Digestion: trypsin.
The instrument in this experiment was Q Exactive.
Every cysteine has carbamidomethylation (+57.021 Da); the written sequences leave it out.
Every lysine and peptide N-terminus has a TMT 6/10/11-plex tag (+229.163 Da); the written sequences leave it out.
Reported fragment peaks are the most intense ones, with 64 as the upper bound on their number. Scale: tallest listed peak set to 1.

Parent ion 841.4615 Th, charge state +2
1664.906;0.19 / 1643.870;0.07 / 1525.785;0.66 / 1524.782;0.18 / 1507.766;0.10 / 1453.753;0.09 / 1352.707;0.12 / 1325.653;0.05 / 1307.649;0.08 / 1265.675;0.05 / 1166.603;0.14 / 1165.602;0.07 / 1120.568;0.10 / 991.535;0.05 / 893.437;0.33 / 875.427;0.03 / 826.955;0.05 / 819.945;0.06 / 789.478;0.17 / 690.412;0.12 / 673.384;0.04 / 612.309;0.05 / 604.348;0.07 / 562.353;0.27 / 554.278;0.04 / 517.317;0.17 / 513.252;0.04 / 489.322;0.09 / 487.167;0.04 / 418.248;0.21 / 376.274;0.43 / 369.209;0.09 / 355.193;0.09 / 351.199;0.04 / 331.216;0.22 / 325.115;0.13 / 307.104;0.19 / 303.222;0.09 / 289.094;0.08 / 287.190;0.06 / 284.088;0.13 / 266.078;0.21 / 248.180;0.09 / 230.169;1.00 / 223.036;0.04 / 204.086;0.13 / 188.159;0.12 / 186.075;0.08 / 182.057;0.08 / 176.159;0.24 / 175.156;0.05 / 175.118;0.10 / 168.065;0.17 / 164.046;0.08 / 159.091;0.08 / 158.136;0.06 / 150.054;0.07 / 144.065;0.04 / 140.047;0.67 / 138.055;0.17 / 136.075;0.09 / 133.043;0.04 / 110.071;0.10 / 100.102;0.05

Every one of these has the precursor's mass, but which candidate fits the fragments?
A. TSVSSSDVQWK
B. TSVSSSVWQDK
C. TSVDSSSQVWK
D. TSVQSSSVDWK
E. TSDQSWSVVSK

TSVSSSDVQWK, choice A.

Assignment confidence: 0.99
Identified fragments:
  159.091 imm(W)
  230.169 tag ion
  303.222 a1
  331.216 b1
  376.274 y1
  418.248 b2
  489.322 a3
  517.317 b3
  562.353 y2
  604.348 b4
  690.412 y3
  789.478 y4
  875.427 b7-H2O
  893.437 b7
  991.535 y6
  1120.568 b9
  1165.602 y8